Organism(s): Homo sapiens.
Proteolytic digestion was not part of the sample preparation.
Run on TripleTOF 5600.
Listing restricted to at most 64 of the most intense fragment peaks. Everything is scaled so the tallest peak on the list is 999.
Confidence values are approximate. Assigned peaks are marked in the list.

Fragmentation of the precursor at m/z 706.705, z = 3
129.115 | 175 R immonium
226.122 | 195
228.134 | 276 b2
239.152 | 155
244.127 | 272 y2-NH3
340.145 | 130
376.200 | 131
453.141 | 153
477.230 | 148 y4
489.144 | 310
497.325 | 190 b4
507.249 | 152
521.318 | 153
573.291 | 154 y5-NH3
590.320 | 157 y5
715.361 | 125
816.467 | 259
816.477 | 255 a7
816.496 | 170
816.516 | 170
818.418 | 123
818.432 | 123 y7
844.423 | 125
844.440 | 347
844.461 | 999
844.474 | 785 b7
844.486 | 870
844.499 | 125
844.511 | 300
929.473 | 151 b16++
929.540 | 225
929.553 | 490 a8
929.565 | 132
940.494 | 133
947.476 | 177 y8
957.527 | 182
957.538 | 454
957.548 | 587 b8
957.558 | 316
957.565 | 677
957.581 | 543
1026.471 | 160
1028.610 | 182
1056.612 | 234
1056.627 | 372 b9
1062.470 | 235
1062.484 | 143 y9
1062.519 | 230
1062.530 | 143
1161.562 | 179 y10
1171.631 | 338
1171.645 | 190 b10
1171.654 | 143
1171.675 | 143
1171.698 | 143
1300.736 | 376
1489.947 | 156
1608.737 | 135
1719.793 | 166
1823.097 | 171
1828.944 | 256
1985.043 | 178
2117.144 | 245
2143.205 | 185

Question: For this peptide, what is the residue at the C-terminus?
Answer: N, asparagine.

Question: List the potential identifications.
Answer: LNIRFAELVDELDLTDKN (very strong)

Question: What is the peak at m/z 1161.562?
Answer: The ion observed at m/z 1161.562 is y10. It represents the last 10 residues (VDELDLTDKN), charge 1+.